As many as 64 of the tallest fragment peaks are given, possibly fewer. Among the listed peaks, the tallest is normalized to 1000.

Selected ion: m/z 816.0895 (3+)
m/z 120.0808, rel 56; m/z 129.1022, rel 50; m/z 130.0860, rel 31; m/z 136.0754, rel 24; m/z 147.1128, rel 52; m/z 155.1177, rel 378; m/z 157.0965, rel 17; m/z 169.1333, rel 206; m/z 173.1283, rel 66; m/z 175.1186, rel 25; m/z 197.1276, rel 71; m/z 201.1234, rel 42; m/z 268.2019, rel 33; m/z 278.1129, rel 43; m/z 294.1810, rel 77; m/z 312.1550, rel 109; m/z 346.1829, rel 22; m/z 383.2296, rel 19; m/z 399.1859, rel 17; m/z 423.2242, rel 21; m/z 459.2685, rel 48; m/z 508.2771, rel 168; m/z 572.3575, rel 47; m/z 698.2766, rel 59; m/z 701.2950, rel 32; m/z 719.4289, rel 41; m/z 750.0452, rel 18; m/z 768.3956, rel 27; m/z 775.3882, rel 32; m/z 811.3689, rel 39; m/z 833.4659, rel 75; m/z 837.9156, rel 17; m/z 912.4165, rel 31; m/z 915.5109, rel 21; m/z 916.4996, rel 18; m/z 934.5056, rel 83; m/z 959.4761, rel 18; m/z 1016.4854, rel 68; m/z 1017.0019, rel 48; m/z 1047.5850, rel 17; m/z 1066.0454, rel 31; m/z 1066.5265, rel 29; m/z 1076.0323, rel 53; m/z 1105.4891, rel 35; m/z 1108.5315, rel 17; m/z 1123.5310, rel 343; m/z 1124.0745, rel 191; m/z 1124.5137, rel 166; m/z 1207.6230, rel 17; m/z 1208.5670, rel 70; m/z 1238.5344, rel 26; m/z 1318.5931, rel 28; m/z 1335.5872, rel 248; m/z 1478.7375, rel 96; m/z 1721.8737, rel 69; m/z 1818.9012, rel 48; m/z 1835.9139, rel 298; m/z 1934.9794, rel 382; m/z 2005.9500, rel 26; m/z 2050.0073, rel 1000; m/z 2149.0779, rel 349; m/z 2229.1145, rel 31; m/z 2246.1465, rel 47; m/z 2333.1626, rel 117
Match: ISPVDVNSRPSSC(+57.02)LTNFLLNGR (very high)
Modified residues: carbamidomethylation on C13 | Molecular formula: C104H172N32O34S | Precursor mass error: +1.3 ppm | Intensity explained: 57% | Bond coverage: 15 of 21 | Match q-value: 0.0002 | Observed mass: 2445.247 Da
Ions assigned:
y18: 2050.0073
y17: 1934.9794
y19: 2149.0779
y16: 1835.9139
internal PV-CO: 169.1333
y21: 2333.1626
internal PVD: 312.1550
y13: 1478.7375
y8: 934.5056
y7: 833.4659
internal PV: 197.1276
y15: 1721.8737
a2: 173.1283
immonium F: 120.0808
y16-NH3: 1818.9012
y18-NH3^2: 1017.0019
y4: 459.2685
y20: 2246.1465
b2: 201.1234
y19-H2O^2: 1066.0454
y20-NH3: 2229.1145
y19-NH3^2: 1066.5265
y1: 175.1186
y3: 346.1829
y17-NH3^2: 959.4761
y8-H2O: 916.4996
y9: 1047.5850
internal SPVD: 399.1859
y10: 1207.6230

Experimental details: The data also served to build spectral libraries for DIA and PRM assays of SARS-CoV-2 proteins. Cleavage enzyme: trypsin. Run on Orbitrap Fusion Lumos.